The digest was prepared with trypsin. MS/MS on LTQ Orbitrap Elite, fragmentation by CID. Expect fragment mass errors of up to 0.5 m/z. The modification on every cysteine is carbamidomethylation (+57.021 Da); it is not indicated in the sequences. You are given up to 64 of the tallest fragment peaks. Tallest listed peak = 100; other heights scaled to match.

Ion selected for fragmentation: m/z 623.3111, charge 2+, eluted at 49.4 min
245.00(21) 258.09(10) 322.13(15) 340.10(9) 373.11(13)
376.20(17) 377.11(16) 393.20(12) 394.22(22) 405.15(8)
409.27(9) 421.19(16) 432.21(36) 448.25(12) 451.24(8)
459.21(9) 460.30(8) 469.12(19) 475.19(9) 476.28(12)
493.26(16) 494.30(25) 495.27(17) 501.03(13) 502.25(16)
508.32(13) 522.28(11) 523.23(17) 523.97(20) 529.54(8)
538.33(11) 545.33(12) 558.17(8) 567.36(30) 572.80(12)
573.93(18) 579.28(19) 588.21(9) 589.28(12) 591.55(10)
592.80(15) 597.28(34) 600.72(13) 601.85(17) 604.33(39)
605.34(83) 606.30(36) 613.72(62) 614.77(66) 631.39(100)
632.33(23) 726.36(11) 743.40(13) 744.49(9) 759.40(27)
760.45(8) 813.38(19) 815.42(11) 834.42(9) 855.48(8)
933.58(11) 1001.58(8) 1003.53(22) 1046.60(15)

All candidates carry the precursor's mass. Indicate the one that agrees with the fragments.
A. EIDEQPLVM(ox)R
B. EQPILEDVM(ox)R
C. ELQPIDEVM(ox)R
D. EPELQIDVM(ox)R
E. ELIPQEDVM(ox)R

Candidate A.

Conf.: 98%
Annotation: 322.13 y2; 340.10 b3-H2O; 421.19 y3; 459.21 a4; 469.12 b4-H2O; 597.28 b5-H2O; 614.77 prec-H2O^2; 631.39 y5; 632.33 y5+i; 759.40 y6; 760.45 y6+i; 1003.53 y8